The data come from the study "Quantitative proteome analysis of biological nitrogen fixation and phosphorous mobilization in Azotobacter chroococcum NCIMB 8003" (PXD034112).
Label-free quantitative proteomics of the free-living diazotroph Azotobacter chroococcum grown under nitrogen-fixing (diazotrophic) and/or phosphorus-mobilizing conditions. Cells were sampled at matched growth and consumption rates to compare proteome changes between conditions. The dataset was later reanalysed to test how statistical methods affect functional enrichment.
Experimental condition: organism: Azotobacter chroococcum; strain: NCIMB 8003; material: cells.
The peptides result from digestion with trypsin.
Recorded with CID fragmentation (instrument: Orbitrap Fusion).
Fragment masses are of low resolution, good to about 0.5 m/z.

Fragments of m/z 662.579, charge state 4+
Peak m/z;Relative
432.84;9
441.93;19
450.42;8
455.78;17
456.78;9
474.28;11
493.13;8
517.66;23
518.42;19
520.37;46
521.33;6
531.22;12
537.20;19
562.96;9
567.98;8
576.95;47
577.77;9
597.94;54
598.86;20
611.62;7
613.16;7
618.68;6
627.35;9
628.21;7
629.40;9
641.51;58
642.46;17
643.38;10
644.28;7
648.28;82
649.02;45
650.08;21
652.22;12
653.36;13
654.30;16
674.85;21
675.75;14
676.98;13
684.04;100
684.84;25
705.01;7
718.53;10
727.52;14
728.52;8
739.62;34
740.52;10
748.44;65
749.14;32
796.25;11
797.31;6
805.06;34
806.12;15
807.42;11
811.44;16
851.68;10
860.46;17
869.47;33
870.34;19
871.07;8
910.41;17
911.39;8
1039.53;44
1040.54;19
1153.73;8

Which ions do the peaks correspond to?
597.94 y10^2
432.84 y11^3 +T
684.04 y12^2 +A
748.44 y13^2 +E
805.06 y14^2 +I
537.20 y14^3
869.47 y15^2 +E
613.16 y16^3 +V
811.44 b7
910.41 b8 +V
455.78 b8^2
1039.53 b9 +E
520.37 b9^2
576.95 b10^2 +I
641.51 b11^2 +E
727.52 b13^2 +AT
807.42 b14^2 +C(cam)
718.53 b13-H2O^2
648.28 b6 or y11^2
911.39 b8 iso1
1040.54 b9 iso1

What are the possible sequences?
ADIHPNYVEIEATC(cam)SC(cam)GNVIKTR (high)

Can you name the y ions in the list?
y10, y11, y12, y13, y14, y15 and y16.